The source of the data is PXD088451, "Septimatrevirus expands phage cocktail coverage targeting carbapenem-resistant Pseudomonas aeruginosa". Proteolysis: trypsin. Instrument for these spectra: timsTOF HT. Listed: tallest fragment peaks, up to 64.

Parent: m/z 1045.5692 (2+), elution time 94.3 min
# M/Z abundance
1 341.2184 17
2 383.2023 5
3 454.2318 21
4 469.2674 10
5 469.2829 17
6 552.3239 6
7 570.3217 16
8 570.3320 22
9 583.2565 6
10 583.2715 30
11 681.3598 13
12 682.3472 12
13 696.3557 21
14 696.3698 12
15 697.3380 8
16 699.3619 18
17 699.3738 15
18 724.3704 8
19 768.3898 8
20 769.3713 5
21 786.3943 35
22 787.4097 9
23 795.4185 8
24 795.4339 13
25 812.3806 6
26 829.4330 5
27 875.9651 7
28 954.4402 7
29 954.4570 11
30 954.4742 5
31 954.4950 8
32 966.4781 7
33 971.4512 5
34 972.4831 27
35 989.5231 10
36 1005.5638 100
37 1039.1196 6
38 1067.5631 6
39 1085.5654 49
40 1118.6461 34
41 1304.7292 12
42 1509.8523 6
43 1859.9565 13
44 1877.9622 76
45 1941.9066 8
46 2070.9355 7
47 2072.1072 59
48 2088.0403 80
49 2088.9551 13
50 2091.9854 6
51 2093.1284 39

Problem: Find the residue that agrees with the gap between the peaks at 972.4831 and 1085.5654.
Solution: gap=113.0823; residue=leucine or isoleucine (L/I); residue mass=113.0841

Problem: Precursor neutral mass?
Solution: From (m/z − 1.00728) × 2 we get 2089.124 Da.

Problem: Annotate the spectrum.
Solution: y4 at 454.2318; y5 +E at 583.2715; y6 +L at 696.3557; y7 +V at 795.4185; y9 +PI at 1005.5638; y10 +L at 1118.6461; y11 +W at 1304.7292; y12++ +S at 696.3698; y16 at 1877.9622; b3 +LVQ at 341.2184; b4 +Q at 469.2829; b5 +T at 570.3217; b6 +E at 699.3619; b7 +S at 786.3943; b8 +W at 972.4831; b9 +L at 1085.5654; y16-H2O at 1859.9565; b5-H2O at 552.3239; b6-H2O at 681.3598; b6-NH3 at 682.3472; b7-H2O at 768.3898; b7-NH3 at 769.3713; b8-H2O at 954.4742; b9-H2O at 1067.5631

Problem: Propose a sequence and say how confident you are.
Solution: LVQQTESWLPIVLEYSGK
Chance of being right: 99%

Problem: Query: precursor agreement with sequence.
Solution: That is an error of +6.8 ppm, since the calculated m/z is 1045.5621.

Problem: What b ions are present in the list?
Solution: b3, b4, b5, b6, b7, b8 and b9.

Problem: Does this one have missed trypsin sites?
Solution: Missed cleavages: none.

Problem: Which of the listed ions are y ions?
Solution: y4, y5, y6, y7, y9, y10, y11, y12 and y16.